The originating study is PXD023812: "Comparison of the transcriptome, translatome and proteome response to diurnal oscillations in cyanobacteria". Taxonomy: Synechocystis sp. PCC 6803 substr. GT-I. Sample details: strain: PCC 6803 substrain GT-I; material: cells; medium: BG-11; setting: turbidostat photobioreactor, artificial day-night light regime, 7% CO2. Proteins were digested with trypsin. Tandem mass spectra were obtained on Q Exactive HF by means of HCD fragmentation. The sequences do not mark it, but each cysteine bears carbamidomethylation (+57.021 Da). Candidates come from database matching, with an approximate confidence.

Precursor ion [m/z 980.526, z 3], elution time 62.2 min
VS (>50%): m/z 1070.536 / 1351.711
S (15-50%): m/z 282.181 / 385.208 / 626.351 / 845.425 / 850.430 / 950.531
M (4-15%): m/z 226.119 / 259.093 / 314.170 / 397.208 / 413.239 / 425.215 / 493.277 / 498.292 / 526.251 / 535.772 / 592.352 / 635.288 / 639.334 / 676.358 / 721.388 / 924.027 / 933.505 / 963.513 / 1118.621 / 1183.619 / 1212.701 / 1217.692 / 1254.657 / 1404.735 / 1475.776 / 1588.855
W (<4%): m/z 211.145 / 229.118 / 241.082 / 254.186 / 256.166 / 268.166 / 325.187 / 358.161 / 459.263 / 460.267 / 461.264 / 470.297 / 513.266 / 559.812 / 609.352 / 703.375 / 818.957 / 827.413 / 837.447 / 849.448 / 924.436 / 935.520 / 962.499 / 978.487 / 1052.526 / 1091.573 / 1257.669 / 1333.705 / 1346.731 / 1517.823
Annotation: y5 (635.288); y7 (845.425); y9 (1070.536); y9++ (535.772); y10 (1183.619); y11 (1254.657); y12 (1351.711); y12++ (676.358); b3 (256.166); b4 (385.208); b5 (498.292); b6 (626.351); b8 (837.447); b9 (950.531); b11 (1118.621); b12 (1217.692); b13 (1346.731); b14 (1475.776); b15 (1588.855); y7-H2O (827.413); y9-H2O (1052.526); y12-H2O (1333.705); b9-NH3 (933.505); a5 (470.297); int. LP (211.145); int. QP (226.119); int. VE (229.118); int. EE-H2O (241.082); int. EE (259.093); int. PAV (268.166); int. LPA (282.181); int. LAE (314.170); int. PNL (325.187); int. VEE (358.161); int. PAVE (397.208); int. PNLPA (493.277); int. PAVEE (526.251); int. PAVEEI (639.334)
Ranking: {"ALAEIQPNLPAVEEIPAIPQPLTEEEK": "confident"}
Modified residues: none
Theoretical neutral mass: 2938.5539 Da
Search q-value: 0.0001
Protein: PilJ protein (pilJ, P73173)
Species: Synechocystis sp.
Probable co-eluting peptide: GGAGSLIFDGENLLTIGTPK (2+), giving b8 (703.375); y12 (1257.669); y13 (1404.735); y14 (1517.823)